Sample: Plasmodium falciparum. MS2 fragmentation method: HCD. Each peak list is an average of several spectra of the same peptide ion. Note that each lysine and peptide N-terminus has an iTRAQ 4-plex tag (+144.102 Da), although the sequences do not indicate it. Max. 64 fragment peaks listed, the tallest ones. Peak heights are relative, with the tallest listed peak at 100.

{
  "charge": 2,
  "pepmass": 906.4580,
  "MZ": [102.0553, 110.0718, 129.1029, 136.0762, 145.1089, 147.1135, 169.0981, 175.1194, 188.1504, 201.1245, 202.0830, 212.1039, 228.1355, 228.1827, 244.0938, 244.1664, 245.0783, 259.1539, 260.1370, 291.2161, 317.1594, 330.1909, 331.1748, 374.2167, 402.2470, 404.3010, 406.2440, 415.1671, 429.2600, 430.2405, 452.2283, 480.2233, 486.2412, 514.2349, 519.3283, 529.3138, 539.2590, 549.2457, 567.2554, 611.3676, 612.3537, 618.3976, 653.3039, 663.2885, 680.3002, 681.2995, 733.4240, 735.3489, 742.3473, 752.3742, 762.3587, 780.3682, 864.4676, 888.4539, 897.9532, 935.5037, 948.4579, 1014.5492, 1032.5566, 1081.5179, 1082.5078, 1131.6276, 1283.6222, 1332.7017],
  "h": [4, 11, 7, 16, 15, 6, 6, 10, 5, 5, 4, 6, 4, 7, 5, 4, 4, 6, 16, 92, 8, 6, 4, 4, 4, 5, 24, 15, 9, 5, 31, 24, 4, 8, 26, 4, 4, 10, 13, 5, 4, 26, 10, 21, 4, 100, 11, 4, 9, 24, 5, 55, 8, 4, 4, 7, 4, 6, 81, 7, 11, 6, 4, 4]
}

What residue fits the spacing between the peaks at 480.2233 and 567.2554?
Spacing 87.0321 -> serine (S), residue mass 87.0320.

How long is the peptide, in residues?
Number of residues: 14.

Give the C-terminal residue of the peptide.
Lysine, i.e. K.

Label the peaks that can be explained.
291.2161: y1 | 406.2440: y2 | 519.3283: y3 | 618.3976: y4 | 733.4240: y5 | 864.4676: y6 | 935.5037: y7 | 1032.5566: y8 | 1131.6276: y9 | 1332.7017: y11 | 260.1370: b1 | 317.1594: b2 | 480.2233: b3 | 567.2554: b4 | 681.2995: b5 | 780.3682: b6 | 948.4579: b8 | 1014.5492: y8-H2O | 549.2457: b4-H2O | 663.2885: b5-H2O | 762.3587: b6-H2O | 452.2283: a3 | 539.2590: a4 | 653.3039: a5 | 752.3742: a6 | 897.9532: prec-NH3²⁺ | 169.0981: PA internal | 202.0830: SN internal | 415.1671: PAMD internal | 514.2349: PAMDV internal | 136.0762: immonium Y | 145.1089: cleaved tag

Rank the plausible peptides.
DGYSNVPAMDVLDK [0.99]